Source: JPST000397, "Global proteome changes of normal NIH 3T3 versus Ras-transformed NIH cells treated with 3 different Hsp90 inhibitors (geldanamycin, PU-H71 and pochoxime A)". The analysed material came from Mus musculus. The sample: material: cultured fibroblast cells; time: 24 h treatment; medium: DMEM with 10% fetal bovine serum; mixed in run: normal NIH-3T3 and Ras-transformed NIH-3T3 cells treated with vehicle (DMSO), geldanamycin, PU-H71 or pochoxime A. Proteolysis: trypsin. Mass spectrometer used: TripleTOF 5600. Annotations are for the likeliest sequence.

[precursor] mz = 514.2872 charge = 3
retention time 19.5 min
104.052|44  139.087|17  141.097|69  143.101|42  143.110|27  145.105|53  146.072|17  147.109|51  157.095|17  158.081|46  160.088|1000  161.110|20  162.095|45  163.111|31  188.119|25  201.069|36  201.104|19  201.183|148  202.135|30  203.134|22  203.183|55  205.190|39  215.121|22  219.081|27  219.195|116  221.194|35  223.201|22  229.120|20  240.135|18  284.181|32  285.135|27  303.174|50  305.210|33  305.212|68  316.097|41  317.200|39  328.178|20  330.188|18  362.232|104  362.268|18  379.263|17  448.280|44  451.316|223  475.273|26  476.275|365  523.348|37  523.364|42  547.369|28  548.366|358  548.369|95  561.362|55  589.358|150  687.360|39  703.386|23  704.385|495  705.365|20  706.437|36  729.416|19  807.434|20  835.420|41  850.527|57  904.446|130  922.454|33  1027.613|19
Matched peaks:
451.316: y1 +K[+304.2054]
548.369: y2 +P
706.437: y4 +SA
362.232: b1 +[+304.2054]-G
476.275: b2 +N
589.358: b3 +L
704.385: b4 +D
835.420: b5 +M
922.454: b6 +S
687.360: b4-NH3
904.446: b6-H2O
448.280: a2
561.362: a3
807.434: a5
104.052: imm. M
305.212: cleaved tag
Proposed sequence: [+304.2054]-GNLDMSAPK[+304.2054] [99%]
Formula: C52[13C]14H113N17[15N]2O20S
Calculated monoisotopic mass: 1539.8540 Da
Mass error: -9.2 ppm
Explained intensity: 39%
Bond coverage: 8 of 8
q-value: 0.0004
Source protein: AHNAK nucleoprotein (Ahnak, E9Q616)
Residues: 1082-1090
Protein's organism: Mus musculus
Order not shown by the fragments: none